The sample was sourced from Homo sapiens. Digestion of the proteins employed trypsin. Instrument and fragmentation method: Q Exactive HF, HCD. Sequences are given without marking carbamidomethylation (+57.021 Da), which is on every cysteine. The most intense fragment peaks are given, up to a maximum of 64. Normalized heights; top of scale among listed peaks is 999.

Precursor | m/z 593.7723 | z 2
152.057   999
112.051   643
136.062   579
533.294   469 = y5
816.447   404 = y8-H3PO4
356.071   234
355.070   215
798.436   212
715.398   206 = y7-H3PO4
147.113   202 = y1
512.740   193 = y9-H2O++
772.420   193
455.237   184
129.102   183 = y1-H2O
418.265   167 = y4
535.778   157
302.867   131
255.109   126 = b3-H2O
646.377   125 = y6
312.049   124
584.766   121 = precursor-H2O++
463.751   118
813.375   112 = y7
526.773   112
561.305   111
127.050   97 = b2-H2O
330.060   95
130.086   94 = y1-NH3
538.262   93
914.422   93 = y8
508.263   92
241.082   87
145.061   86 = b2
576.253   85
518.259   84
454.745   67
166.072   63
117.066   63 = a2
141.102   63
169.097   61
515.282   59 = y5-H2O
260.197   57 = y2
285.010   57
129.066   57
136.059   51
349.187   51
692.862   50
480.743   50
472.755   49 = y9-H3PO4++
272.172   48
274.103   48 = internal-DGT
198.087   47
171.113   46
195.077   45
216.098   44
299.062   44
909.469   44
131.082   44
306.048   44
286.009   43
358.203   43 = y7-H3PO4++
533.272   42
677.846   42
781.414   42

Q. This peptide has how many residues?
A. It contains 11 residues.

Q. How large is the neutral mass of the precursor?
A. Take the m/z, subtract 1.00728, multiply what remains by 2, and you get 1185.530 Da.

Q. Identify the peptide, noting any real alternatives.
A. GSQTS[+79.9663]LDGTIK
Assignment confidence: 0.99

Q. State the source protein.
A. Neurofascin (NFASC, O94856), residues 1280 to 1290.

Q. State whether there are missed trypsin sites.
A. No site was missed.